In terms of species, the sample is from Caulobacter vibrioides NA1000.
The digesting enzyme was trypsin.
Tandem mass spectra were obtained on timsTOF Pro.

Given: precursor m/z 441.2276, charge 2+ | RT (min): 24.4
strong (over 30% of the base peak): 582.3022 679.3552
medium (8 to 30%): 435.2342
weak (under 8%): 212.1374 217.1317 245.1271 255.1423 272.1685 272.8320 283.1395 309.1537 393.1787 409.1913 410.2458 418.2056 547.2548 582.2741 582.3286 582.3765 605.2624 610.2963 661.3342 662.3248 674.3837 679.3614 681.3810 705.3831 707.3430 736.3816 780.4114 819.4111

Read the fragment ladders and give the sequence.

A neutral mass of 880.441 Da follows from the precursor at m/z 441.2276 with charge 2+.

The y ions, taken from the C-terminus, build up from water plus a proton (19.018):
y2 272.1685: +253.1507 = a gap that fits P + R (order open)
y3 435.2342: +163.0657 = Y
y4 582.3022: +147.0680 = F
y5 679.3552: +97.0530 = P
y6 780.4114: +101.0562 = T
Between the last y ion and the whole peptide (MH+): 101.04 = T

b series read N-terminus first; origin at a proton (1.007):
b 610.2963: +609.2890 = an unread stretch
b 707.3430: +97.0467 = P
Remaining mass between the last b ion and MH+ - H2O: 156.09 = R

The spectrum is assigned to TTPFYPR, calculated mass 880.444 Da.

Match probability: 99%
Fragment assignments: 272.1685 is y2; 435.2342 is y3; 582.3022 is y4; 679.3552 is y5; 780.4114 is y6; 610.2963 is b5; 707.3430 is b6; 255.1423 is y2-17; 418.2056 is y3-17; 283.1395 is y4-17^2; 662.3248 is y5-17; 217.1317 is int(PF-28); 245.1271 is int(PF)